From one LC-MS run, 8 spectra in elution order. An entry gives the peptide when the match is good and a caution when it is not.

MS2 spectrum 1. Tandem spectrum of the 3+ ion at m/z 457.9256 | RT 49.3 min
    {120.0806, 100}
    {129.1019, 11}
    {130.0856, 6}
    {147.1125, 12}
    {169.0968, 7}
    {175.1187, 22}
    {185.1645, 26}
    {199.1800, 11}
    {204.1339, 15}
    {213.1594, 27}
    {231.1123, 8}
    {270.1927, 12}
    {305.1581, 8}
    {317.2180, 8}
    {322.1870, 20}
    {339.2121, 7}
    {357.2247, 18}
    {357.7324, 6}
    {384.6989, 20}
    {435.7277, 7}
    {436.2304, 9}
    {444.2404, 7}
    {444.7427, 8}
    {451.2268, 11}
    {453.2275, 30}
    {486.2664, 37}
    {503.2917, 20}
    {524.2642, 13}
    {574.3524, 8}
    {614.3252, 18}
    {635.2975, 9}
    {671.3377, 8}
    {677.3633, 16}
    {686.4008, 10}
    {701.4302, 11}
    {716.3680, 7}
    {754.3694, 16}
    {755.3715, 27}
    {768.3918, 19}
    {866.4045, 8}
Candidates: {"LVVPASQCGSLIGK": "90%"}
Modifications: none | Intensity explained: 20%
Interpreted peaks:
    {120.0806, 100} [?]
    {129.1019, 11} [y1-H2O]
    {130.0856, 6} [y1-NH3]
    {147.1125, 12} [y1]
    {169.0968, 7} [?]
    {175.1187, 22} [?]
    {185.1645, 26} [a2]
    {199.1800, 11} [?]
    {204.1339, 15} [y2]
    {213.1594, 27} [b2]
    {231.1123, 8} [?]
    {270.1927, 12} [?]
    {305.1581, 8} [?]
    {317.2180, 8} [y3]
    {322.1870, 20} [?]
    {339.2121, 7} [?]
    {357.2247, 18} [?]
    {357.7324, 6} [?]
    {384.6989, 20} [?]
    {435.7277, 7} [?]
    {436.2304, 9} [?]
    {444.2404, 7} [?]
    {444.7427, 8} [?]
    {451.2268, 11} [?]
    {453.2275, 30} [?]
    {486.2664, 37} [?]
    {503.2917, 20} [?]
    {524.2642, 13} [?]
    {574.3524, 8} [y6]
    {614.3252, 18} [?]
    {635.2975, 9} [?]
    {671.3377, 8} [?]
    {677.3633, 16} [y7]
    {686.4008, 10} [?]
    {701.4302, 11} [?]
    {716.3680, 7} [?]
    {754.3694, 16} [?]
    {755.3715, 27} [?]
    {768.3918, 19} [?]
    {866.4045, 8} [?]

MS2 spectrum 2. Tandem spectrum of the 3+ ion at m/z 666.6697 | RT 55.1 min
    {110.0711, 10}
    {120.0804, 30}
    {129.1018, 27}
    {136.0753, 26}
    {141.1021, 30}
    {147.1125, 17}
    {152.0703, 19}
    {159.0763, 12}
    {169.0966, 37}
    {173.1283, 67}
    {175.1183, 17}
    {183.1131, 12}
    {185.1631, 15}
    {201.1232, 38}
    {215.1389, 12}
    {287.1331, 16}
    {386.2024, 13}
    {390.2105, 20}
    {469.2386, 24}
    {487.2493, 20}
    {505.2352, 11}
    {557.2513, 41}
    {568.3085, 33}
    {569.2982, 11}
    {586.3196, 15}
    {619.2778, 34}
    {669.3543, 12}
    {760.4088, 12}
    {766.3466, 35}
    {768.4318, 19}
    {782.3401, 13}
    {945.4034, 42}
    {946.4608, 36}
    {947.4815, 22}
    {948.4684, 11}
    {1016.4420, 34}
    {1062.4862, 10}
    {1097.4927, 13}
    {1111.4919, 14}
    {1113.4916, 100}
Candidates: no reliable match

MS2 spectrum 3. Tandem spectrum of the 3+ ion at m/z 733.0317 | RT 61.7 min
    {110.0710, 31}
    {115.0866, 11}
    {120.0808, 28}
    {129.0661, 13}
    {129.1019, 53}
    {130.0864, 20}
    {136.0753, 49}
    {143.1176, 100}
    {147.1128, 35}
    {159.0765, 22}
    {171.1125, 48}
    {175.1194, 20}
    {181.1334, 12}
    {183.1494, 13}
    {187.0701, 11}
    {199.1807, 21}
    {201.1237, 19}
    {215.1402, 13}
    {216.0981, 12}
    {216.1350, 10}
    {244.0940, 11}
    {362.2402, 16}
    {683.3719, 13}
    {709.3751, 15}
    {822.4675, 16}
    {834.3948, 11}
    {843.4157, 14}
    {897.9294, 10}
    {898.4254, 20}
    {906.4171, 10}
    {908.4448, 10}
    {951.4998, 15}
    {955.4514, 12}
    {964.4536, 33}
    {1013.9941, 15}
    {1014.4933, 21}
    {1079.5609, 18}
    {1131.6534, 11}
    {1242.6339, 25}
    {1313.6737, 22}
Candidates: {"GIVDQS(+27.99)QQAYQEAFEISKK": "80%"}
Interpreted peaks:
    {110.0710, 31} [?]
    {115.0866, 11} [?]
    {120.0808, 28} [Imm-F]
    {129.0661, 13} [?]
    {129.1019, 53} [y1-H2O]
    {130.0864, 20} [y1-NH3]
    {136.0753, 49} [Imm-Y]
    {143.1176, 100} [a2]
    {147.1128, 35} [y1]
    {159.0765, 22} [?]
    {171.1125, 48} [b2]
    {175.1194, 20} [?]
    {181.1334, 12} [?]
    {183.1494, 13} [?]
    {187.0701, 11} [?]
    {199.1807, 21} [?]
    {201.1237, 19} [int. IS]
    {215.1402, 13} [?]
    {216.0981, 12} [int. DQ-CO]
    {216.1350, 10} [int. SK]
    {244.0940, 11} [int. DQ]
    {362.2402, 16} [y3]
    {683.3719, 13} [?]
    {709.3751, 15} [?]
    {822.4675, 16} [y7]
    {834.3948, 11} [y14-NH3²⁺]
    {843.4157, 14} [?]
    {897.9294, 10} [y15-H2O²⁺]
    {898.4254, 20} [y15-NH3²⁺]
    {906.4171, 10} [?]
    {908.4448, 10} [?]
    {951.4998, 15} [y8]
    {955.4514, 12} [b9]
    {964.4536, 33} [y16²⁺]
    {1013.9941, 15} [y17²⁺]
    {1014.4933, 21} [y17²⁺ 13C]
    {1079.5609, 18} [y9]
    {1131.6534, 11} [?]
    {1242.6339, 25} [y10]
    {1313.6737, 22} [y11]

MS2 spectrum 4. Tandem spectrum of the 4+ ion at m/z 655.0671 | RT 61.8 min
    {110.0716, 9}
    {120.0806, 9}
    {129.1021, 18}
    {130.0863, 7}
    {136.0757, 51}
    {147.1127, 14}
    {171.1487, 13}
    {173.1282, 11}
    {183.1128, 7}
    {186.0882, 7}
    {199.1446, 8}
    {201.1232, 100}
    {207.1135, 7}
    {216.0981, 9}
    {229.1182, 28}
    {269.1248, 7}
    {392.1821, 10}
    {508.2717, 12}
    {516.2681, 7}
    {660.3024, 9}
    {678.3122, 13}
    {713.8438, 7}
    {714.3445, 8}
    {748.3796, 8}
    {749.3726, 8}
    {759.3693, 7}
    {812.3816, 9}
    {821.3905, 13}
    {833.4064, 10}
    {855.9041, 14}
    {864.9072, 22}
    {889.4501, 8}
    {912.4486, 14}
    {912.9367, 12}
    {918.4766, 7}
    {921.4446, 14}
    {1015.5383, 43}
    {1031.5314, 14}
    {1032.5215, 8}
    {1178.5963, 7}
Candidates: {"DLYANN(+0.98)VLSGGTTMYPGIADRMQK selected as M+1": "45%", "DLYAN(+0.98)NVLSGGTTMYPGIADRMQK selected as M+1": "40%", "DLYANNVLSGGTTMYPGIADRMQK selected as M+2": "5%"}
Interpreted peaks (top candidate):
    {110.0716, 9} [?]
    {120.0806, 9} [?]
    {129.1021, 18} [y1-H2O]
    {130.0863, 7} [y1-NH3]
    {136.0757, 51} [Imm-Y]
    {147.1127, 14} [y1]
    {171.1487, 13} [?]
    {173.1282, 11} [?]
    {183.1128, 7} [?]
    {186.0882, 7} [int. AN]
    {199.1446, 8} [?]
    {201.1232, 100} [a2]
    {207.1135, 7} [?]
    {216.0981, 9} [int. GGT]
    {229.1182, 28} [b2]
    {269.1248, 7} [?]
    {392.1821, 10} [b3]
    {508.2717, 12} [y9²⁺]
    {516.2681, 7} [?]
    {660.3024, 9} [?]
    {678.3122, 13} [?]
    {713.8438, 7} [?]
    {714.3445, 8} [?]
    {748.3796, 8} [y6]
    {749.3726, 8} [?]
    {759.3693, 7} [?]
    {812.3816, 9} [?]
    {821.3905, 13} [?]
    {833.4064, 10} [?]
    {855.9041, 14} [?]
    {864.9072, 22} [?]
    {889.4501, 8} [?]
    {912.4486, 14} [?]
    {912.9367, 12} [?]
    {918.4766, 7} [y8]
    {921.4446, 14} [?]
    {1015.5383, 43} [y9]
    {1031.5314, 14} [?]
    {1032.5215, 8} [?]
    {1178.5963, 7} [y10]

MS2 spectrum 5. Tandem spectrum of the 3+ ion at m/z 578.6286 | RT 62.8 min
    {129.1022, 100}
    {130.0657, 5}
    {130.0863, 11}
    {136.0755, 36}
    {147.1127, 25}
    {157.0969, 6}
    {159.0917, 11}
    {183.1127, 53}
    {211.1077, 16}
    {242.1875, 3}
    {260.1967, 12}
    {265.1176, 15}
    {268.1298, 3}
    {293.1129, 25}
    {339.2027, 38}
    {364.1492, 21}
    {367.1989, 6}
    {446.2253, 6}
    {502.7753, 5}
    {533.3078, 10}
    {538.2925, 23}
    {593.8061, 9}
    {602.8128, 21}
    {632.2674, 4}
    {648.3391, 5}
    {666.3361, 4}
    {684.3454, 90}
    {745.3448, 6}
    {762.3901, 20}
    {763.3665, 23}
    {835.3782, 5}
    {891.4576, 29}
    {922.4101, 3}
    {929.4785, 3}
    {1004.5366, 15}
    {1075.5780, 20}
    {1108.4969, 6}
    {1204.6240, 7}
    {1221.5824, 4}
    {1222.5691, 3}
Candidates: {"(-18.01)-EVGVYEALKDDSWLK": "75%"}
Interpreted peaks:
    {129.1022, 100} [y1-H2O]
    {130.0657, 5} [?]
    {130.0863, 11} [y1-NH3]
    {136.0755, 36} [Imm-Y]
    {147.1127, 25} [y1]
    {157.0969, 6} [int. VG]
    {159.0917, 11} [Imm-W]
    {183.1127, 53} [a2]
    {211.1077, 16} [b2]
    {242.1875, 3} [y2-H2O]
    {260.1967, 12} [y2]
    {265.1176, 15} [int. YE-CO]
    {268.1298, 3} [b3]
    {293.1129, 25} [int. YE]
    {339.2027, 38} [a4]
    {364.1492, 21} [int. YEA]
    {367.1989, 6} [b4]
    {446.2253, 6} [?]
    {502.7753, 5} [y8²⁺]
    {533.3078, 10} [y4]
    {538.2925, 23} [y9²⁺]
    {593.8061, 9} [y10-H2O²⁺]
    {602.8128, 21} [y10²⁺]
    {632.2674, 4} [?]
    {648.3391, 5} [y5]
    {666.3361, 4} [?]
    {684.3454, 90} [y11²⁺]
    {745.3448, 6} [y6-H2O]
    {762.3901, 20} [y13²⁺]
    {763.3665, 23} [y6]
    {835.3782, 5} [?]
    {891.4576, 29} [y7]
    {922.4101, 3} [?]
    {929.4785, 3} [?]
    {1004.5366, 15} [y8]
    {1075.5780, 20} [y9]
    {1108.4969, 6} [?]
    {1204.6240, 7} [y10]
    {1221.5824, 4} [?]
    {1222.5691, 3} [?]

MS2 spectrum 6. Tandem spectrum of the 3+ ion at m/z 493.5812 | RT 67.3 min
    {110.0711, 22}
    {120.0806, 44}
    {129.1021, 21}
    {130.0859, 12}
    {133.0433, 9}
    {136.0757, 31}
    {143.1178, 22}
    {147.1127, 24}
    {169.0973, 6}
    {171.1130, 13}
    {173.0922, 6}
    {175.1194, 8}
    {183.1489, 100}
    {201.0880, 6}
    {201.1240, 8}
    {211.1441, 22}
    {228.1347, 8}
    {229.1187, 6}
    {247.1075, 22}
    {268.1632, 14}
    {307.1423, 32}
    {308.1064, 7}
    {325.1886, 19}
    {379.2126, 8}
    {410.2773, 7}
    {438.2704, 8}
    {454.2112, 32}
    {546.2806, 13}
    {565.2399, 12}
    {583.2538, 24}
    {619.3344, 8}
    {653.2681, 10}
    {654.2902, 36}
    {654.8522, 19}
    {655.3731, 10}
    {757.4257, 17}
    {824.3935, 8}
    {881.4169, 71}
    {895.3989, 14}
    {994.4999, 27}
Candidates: {"(-18.01)-EYLPIGGLAEFC(+57.02)K": "70%"}
Interpreted peaks:
    {110.0711, 22} [?]
    {120.0806, 44} [Imm-F]
    {129.1021, 21} [y1-H2O]
    {130.0859, 12} [y1-NH3]
    {133.0433, 9} [Imm-C(cam)]
    {136.0757, 31} [Imm-Y]
    {143.1178, 22} [int. IG-CO]
    {147.1127, 24} [y1]
    {169.0973, 6} [?]
    {171.1130, 13} [int. IG]
    {173.0922, 6} [int. AE-CO]
    {175.1194, 8} [?]
    {183.1489, 100} [int. LP-CO]
    {201.0880, 6} [int. AE]
    {201.1240, 8} [?]
    {211.1441, 22} [int. LP]
    {228.1347, 8} [int. IGG]
    {229.1187, 6} [?]
    {247.1075, 22} [a2]
    {268.1632, 14} [int. PIG]
    {307.1423, 32} [y2]
    {308.1064, 7} [int. FC(+57.02)]
    {325.1886, 19} [int. PIGG]
    {379.2126, 8} [?]
    {410.2773, 7} [?]
    {438.2704, 8} [int. PIGGL]
    {454.2112, 32} [y3]
    {546.2806, 13} [y10²⁺]
    {565.2399, 12} [y4-H2O]
    {583.2538, 24} [y4]
    {619.3344, 8} [?]
    {653.2681, 10} [?]
    {654.2902, 36} [y5]
    {654.8522, 19} [?]
    {655.3731, 10} [?]
    {757.4257, 17} [?]
    {824.3935, 8} [y7]
    {881.4169, 71} [y8]
    {895.3989, 14} [?]
    {994.4999, 27} [y9]

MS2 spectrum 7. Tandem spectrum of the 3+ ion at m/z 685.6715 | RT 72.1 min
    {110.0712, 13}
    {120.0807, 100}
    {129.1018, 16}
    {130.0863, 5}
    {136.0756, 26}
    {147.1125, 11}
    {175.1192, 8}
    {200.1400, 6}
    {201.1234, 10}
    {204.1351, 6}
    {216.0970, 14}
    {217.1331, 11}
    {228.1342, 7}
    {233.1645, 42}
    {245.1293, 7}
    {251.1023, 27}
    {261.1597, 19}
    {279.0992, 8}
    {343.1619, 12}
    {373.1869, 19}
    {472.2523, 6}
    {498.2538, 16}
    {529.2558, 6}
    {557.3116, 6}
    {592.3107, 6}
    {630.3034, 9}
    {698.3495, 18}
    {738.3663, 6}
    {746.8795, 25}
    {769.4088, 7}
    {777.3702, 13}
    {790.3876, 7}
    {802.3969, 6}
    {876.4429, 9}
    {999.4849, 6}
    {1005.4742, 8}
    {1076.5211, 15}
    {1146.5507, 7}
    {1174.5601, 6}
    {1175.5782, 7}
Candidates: {"FLSQP(+15.99)FQVAEVFTGHM(+15.99)GK": "15%", "FLSQPFQVAEVFTGH(+15.99)M(+15.99)GK": "15%", "FLSQP(+15.99)FQVAEVFTGH(+15.99)MGK": "5%"}
Interpreted peaks (top candidate):
    {110.0712, 13} [Imm-H]
    {120.0807, 100} [Imm-F]
    {129.1018, 16} [y1-H2O]
    {130.0863, 5} [y1-NH3]
    {136.0756, 26} [?]
    {147.1125, 11} [y1]
    {175.1192, 8} [?]
    {200.1400, 6} [?]
    {201.1234, 10} [?]
    {204.1351, 6} [y2]
    {216.0970, 14} [?]
    {217.1331, 11} [?]
    {228.1342, 7} [?]
    {233.1645, 42} [a2]
    {245.1293, 7} [?]
    {251.1023, 27} [?]
    {261.1597, 19} [b2]
    {279.0992, 8} [?]
    {343.1619, 12} [?]
    {373.1869, 19} [?]
    {472.2523, 6} [?]
    {498.2538, 16} [?]
    {529.2558, 6} [?]
    {557.3116, 6} [?]
    {592.3107, 6} [?]
    {630.3034, 9} [?]
    {698.3495, 18} [?]
    {738.3663, 6} [?]
    {746.8795, 25} [?]
    {769.4088, 7} [?]
    {777.3702, 13} [?]
    {790.3876, 7} [y14²⁺]
    {802.3969, 6} [?]
    {876.4429, 9} [?]
    {999.4849, 6} [?]
    {1005.4742, 8} [?]
    {1076.5211, 15} [?]
    {1146.5507, 7} [b10-NH3]
    {1174.5601, 6} [y11-NH3]
    {1175.5782, 7} [?]

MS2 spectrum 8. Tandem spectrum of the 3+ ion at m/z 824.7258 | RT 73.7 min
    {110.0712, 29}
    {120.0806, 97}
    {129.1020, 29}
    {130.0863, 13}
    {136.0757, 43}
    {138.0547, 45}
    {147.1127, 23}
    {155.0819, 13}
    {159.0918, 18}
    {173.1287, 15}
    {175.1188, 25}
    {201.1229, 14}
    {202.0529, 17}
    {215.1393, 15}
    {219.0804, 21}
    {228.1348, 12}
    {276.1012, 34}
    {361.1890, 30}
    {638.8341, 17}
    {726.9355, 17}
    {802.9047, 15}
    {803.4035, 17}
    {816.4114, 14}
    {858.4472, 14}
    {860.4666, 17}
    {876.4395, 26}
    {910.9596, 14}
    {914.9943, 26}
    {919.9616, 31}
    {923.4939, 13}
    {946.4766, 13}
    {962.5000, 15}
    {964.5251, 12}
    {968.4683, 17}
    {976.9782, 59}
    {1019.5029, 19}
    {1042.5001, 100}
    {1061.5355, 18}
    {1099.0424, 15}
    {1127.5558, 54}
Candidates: {"AM(+15.99)GIMNSFVNDIFERIAGEAS(+27.99)R": "35%"}
Interpreted peaks:
    {110.0712, 29} [?]
    {120.0806, 97} [Imm-F]
    {129.1020, 29} [?]
    {130.0863, 13} [?]
    {136.0757, 43} [?]
    {138.0547, 45} [?]
    {147.1127, 23} [?]
    {155.0819, 13} [b2-CH4SO]
    {159.0918, 18} [?]
    {173.1287, 15} [?]
    {175.1188, 25} [y1]
    {201.1229, 14} [?]
    {202.0529, 17} [?]
    {215.1393, 15} [?]
    {219.0804, 21} [b2]
    {228.1348, 12} [?]
    {276.1012, 34} [b3]
    {361.1890, 30} [y3]
    {638.8341, 17} [y11²⁺]
    {726.9355, 17} [?]
    {802.9047, 15} [y14²⁺]
    {803.4035, 17} [y14²⁺ 13C]
    {816.4114, 14} [?]
    {858.4472, 14} [?]
    {860.4666, 17} [?]
    {876.4395, 26} [y15²⁺]
    {910.9596, 14} [y16-H2O²⁺]
    {914.9943, 26} [?]
    {919.9616, 31} [y16²⁺]
    {923.4939, 13} [?]
    {946.4766, 13} [?]
    {962.5000, 15} [?]
    {964.5251, 12} [?]
    {968.4683, 17} [y17-NH3²⁺]
    {976.9782, 59} [y17²⁺]
    {1019.5029, 19} [?]
    {1042.5001, 100} [y18²⁺]
    {1061.5355, 18} [?]
    {1099.0424, 15} [y19²⁺]
    {1127.5558, 54} [y20²⁺]

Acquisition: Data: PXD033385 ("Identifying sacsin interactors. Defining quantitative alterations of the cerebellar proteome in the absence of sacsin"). Organisms in this study: Homo sapiens and Mus musculus. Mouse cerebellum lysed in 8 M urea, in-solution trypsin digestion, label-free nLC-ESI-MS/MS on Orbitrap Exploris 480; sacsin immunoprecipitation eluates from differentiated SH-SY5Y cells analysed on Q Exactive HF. Sample conditions: strain: C57BL/6; material: cerebellum; genotype: wild type; extract: whole tissue lysate (8 M urea); method: Orbitrap Exploris 480. The proteins underwent trypsin digestion. The experiment used HCD for fragmentation.